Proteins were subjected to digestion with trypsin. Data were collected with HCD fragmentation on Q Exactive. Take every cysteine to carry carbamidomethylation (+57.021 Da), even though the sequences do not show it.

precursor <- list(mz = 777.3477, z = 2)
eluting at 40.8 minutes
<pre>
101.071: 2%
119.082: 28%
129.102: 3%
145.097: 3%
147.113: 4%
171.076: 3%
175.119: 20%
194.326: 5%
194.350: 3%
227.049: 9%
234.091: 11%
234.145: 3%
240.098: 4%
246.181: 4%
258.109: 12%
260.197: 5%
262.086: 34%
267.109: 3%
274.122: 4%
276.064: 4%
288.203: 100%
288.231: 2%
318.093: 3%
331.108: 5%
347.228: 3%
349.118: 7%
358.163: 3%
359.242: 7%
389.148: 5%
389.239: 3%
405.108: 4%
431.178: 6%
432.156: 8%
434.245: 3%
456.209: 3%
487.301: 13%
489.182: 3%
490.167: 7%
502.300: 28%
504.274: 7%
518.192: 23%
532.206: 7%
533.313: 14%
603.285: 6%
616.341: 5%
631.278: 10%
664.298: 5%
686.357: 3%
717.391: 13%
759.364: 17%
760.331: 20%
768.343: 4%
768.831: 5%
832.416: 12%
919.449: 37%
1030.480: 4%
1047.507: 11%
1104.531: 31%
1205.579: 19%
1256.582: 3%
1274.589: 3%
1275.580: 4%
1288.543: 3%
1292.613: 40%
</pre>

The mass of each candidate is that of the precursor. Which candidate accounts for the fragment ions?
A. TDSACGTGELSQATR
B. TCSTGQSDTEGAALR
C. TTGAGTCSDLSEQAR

Choose B, TCSTGQSDTEGAALR. The number of matched b and y ions is 1 for A, 14 for B and 1 for C.

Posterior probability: 99%
Assigned peaks: y1 (175.119), y2 (288.203), y3 (359.242), y5 (487.301), y6 (616.341), y7 (717.391), y8 (832.416), y9 (919.449), y10 (1047.507), y11 (1104.531), y12 (1205.579), y13 (1292.613), b2 (262.086), b3 (349.118), y10-NH3 (1030.480), y13-H2O (1274.589), y13-NH3 (1275.580), b3-H2O (331.108), b4-H2O (432.156), a2 (234.091), prec-H2O 2+ (768.343), prec-NH3 2+ (768.831), int(EGA-H2O) (240.098), int(EGA) (258.109), immonium Q (101.071)